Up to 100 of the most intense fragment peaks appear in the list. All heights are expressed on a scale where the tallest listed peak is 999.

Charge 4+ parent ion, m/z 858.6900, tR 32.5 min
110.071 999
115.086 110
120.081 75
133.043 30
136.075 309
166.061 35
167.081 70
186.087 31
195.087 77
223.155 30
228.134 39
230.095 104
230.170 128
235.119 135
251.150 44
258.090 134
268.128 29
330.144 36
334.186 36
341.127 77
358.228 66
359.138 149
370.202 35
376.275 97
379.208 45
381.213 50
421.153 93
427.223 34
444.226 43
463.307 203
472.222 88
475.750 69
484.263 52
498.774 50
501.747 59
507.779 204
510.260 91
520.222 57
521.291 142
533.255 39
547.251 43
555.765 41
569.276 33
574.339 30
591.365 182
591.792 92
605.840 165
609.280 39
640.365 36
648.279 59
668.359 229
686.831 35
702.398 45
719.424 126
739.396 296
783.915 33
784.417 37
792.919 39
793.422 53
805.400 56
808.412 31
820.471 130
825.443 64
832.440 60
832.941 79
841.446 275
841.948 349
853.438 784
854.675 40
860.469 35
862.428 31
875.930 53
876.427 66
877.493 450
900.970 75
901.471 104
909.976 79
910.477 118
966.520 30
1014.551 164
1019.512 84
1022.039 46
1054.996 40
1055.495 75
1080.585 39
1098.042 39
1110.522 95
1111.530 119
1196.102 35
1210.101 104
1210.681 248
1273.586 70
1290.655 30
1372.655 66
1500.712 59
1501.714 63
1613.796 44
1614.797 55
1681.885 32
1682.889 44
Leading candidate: [+229.1629]-GAYFANPC[+57.0215]YVQIHPTC[+57.0215]IPVHGTQQSK[+229.1629] [confident, 99%]
PTMs: a TMT 6/10/11-plex tag on the N-terminus, carbamidomethylation on C8, carbamidomethylation on C16 and a TMT 6/10/11-plex tag on K26
Monoisotopic mass: 3430.7320 Da
Bonds covered: 21 of 25
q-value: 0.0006
Residues whose order the peaks leave open: G1-A2, P7-C8, T15-C16, P18-V19
Peak assignments: y1 at 376.275; y2 at 463.307; y3 at 591.365; y4 at 719.424; y5 at 820.471; y6 at 877.493; y7 at 1014.551; y7++ at 507.779; y9 at 1210.681; y9++ at 605.840; y12++ at 792.919; y13 at 1681.885; y13++ at 841.446; y14++ at 909.976; y15++ at 966.520; b2 at 358.228; b3 at 521.291; b4 at 668.359; b5 at 739.396; b6 at 853.438; b8 at 1110.522; b9 at 1273.586; b10 at 1372.655; b11 at 1500.712; b12 at 1613.796; b13++ at 875.930; b16++ at 1054.996; b17++ at 1111.530; y2-H2O++ at 223.155; y3-NH3 at 574.339; y4-NH3 at 702.398; y6-NH3 at 860.469; y7-H2O++ at 498.774; y12-H2O++ at 783.915; y13-H2O++ at 832.440; y13-NH3++ at 832.941; y14-H2O++ at 900.970; y14-NH3++ at 901.471; y16-NH3++ at 1022.039; a4 at 640.365; a6 at 825.443; internal AN at 186.087; internal HG at 195.087; internal VQ at 228.134; internal PC[+57.0215]-CO at 230.095; internal HP at 235.119; internal IH at 251.150; internal PC[+57.0215] at 258.090; internal PVH at 334.186; internal PTC[+57.0215]-H2O at 341.127; internal PTC[+57.0215] at 359.138; internal QIH at 379.208; internal PC[+57.0215]Y at 421.153; internal PTC[+57.0215]I at 472.222; internal PC[+57.0215]YV at 520.222; internal PTC[+57.0215]IP at 569.276; internal PC[+57.0215]YVQ at 648.279; imm H at 110.071; imm F at 120.081; imm C(cam) at 133.043; imm Y at 136.075; whole tag at 230.170; y12-H2O++ 13C at 784.417; y12++ 13C at 793.422; y13++ 13C at 841.948; b13++ 13C at 876.427; y14++ 13C at 910.477; b16++ 13C at 1055.495; b11 13C at 1501.714; b12 13C at 1614.797; y13 13C at 1682.889

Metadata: Sample source (organism): Chryseobacterium sp. P567. Conditions of this sample: strain: WX1; material: cells; time: 24 h; medium: doxycycline degradation medium. The protease used was trypsin. Fragment spectra were generated by HCD and measured on Orbitrap Exploris 480.